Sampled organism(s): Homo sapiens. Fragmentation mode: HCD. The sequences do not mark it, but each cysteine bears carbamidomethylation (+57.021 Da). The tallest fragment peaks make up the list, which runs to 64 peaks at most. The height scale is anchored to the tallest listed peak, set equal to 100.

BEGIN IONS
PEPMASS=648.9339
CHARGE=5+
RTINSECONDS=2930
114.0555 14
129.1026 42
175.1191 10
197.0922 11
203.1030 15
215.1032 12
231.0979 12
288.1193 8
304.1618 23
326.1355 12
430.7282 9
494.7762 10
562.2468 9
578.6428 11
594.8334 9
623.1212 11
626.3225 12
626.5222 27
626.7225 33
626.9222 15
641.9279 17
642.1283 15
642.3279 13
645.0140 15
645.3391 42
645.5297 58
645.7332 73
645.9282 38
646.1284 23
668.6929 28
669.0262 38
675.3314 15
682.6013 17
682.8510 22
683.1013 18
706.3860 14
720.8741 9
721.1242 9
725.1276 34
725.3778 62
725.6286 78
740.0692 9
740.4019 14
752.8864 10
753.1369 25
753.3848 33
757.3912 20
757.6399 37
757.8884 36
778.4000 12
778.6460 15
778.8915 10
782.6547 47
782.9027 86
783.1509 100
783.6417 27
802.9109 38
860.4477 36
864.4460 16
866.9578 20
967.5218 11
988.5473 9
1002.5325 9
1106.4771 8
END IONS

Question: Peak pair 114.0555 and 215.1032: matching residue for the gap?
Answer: The observed gap, 101.0477, agrees with the residue mass of threonine (T), 101.0477.

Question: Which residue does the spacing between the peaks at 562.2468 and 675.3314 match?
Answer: Taking the difference yields 113.0846, in agreement with leucine or isoleucine (L/I), residue mass 113.0841.

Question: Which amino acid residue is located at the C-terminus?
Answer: R (arginine).

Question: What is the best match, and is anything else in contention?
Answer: [Acetyl]-ATEGLHENETLASLKSEAESLKGKLEEER [99%]

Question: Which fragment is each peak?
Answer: 645.7332 = precursor-NH3(5+) iso1, 645.5297 = precursor-NH3(5+), 802.9109 = y_14(2+), 645.9282 = precursor-NH3(5+) iso2, 669.0262 = y_18(3+) iso1, 860.4477 = y_7, 626.7225 = y_28(5+) iso2, 668.6929 = y_18(3+), 626.5222 = y_28(5+) iso1, 304.1618 = y_2, 646.1284 = precursor-NH3(5+) iso3, 866.9578 = y_15(2+), 675.3314 = y_5, 626.9222 = y_28(5+) iso3, 645.0140 = y_17(3+), 114.0555 = b_1, 706.3860 = y_19(3+), 740.4019 = y_20(3+) iso1, 326.1355 = b_3-H2O, 215.1032 = b_2, 626.3225 = y_28(5+), 197.0922 = b_2-H2O, 494.7762 = y_8(2+), 175.1191 = y_1, 988.5473 = y_8, 740.0692 = y_20(3+), 562.2468 = y_4, 594.8334 = y_10(2+), 1002.5325 = y_18(2+), 430.7282 = y_7(2+), 1106.4771 = b_10-H2O, 288.1193 = internal TEG